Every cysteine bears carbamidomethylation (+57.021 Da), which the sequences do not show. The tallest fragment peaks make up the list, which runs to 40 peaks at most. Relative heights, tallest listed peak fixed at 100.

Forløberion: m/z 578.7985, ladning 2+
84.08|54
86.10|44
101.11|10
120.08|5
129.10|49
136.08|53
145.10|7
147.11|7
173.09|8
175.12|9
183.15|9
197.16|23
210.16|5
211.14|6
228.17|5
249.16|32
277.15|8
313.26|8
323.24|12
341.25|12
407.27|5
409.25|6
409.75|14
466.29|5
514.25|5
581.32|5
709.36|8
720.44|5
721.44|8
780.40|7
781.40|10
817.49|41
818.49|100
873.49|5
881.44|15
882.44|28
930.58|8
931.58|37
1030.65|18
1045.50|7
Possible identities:
  LYTAEGDFLK: 90%
PTMs: none
Molecular formula: C54H81N11O17
Calculated monoisotopic mass: 1155.5812 Da
Error: +1.1 ppm
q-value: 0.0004
Species: Amycolatopsis mediterranei
Precursor neutral mass: 1155.582 Da
Fragment ions:
imm K-NH3	84.08
imm L/I	86.10
imm K	101.11
imm F	120.08
y(1)-H2O+	129.10
imm Y	136.08
y(1)+	147.11
a(2)+	249.16
b(2)+	277.15
y(3)+	407.27
Probably co-isolated: KVLPGYILVR, charge 2, m/z 579.37; its peaks: y(1)+ 175.12, b(2)+ 228.17, b(3)+ 341.25, y(6)+ 720.44, y(7)+ 817.49, y(8)+ 930.58

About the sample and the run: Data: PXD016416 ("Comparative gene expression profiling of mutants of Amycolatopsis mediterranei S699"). Organism(s): Amycolatopsis mediterranei S699. Sample conditions: material: cells. Digestion was done with trypsin. The peptides were measured on Q Exactive.